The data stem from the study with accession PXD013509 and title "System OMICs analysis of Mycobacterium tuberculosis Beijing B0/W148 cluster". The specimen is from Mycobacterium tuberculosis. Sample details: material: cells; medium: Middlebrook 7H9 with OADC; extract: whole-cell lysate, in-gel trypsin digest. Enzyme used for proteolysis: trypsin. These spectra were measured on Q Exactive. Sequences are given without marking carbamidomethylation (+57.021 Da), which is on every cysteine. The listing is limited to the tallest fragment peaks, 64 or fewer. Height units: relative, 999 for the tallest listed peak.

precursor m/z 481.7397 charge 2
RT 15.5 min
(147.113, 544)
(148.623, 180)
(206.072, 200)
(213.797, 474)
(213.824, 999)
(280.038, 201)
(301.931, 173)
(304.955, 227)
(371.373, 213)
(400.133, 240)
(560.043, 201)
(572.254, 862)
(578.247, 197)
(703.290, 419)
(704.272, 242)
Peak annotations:
147.113  y(1)
572.254  b(5)
703.290  b(6)
Assignment: DRANDMLK
How sure: highly likely
Lower-ranked matches: none found
Modifications: none; Molecular formula: C38H67N13O14S; Mass error: -0.3 ppm; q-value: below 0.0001; From protein: Siderophore exporter MmpL4 (mmpL4, P9WJV3); Location: 512-519; Protein's organism: Mycobacterium tuberculosis